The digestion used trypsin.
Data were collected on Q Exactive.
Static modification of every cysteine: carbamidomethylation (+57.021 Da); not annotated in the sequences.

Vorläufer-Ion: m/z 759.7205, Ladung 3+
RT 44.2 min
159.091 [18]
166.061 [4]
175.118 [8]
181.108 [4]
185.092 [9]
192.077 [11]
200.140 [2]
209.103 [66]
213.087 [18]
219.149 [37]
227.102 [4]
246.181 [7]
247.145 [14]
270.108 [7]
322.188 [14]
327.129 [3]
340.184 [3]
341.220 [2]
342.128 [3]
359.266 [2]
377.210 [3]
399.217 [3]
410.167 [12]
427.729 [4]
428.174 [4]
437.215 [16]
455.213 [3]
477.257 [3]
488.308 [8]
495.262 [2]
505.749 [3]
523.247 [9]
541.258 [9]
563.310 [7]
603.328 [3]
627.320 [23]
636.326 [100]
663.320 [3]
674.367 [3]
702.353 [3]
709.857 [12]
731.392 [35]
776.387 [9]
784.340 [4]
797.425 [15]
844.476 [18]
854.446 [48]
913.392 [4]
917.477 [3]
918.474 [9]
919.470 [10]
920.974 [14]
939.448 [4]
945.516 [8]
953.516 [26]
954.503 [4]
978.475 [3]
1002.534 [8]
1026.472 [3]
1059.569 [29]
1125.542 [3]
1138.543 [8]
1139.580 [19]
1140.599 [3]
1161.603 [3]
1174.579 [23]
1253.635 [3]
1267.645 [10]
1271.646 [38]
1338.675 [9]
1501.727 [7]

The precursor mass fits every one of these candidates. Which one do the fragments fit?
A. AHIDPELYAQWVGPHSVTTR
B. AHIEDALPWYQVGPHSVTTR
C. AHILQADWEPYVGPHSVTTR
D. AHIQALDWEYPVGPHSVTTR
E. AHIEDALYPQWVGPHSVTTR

AHIDPELYAQWVGPHSVTTR, choice A.

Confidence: secure, 99%
Assignments: 159.091 (immonium W), 175.118 (y1), 181.108 (a2), 209.103 (b2), 322.188 (b3), 340.184 (int. PEL), 342.128 (int. DPE), 377.210 (y3), 399.217 (y7++), 427.729 (y8++), 437.215 (b4), 455.213 (int. IDPE), 477.257 (y9++), 505.749 (b9++), 563.310 (y5), 663.320 (b6), 776.387 (b7), 797.425 (y7), 854.446 (y8), 920.974 (y16++), 939.448 (b8), 953.516 (y9), 978.475 (y17++), 1138.543 (b10), 1139.580 (y10), 1267.645 (y11), 1338.675 (y12), 1501.727 (y13)
Probable co-eluting peptide: VFPDGGTIGADELVK (2+), giving 246.181 (y2), 247.145 (b2), 359.266 (y3), 488.308 (y4), 674.367 (y6), 731.392 (y7), 844.476 (y8), 945.516 (y9), 1059.569 (y11), 1271.646 (y13)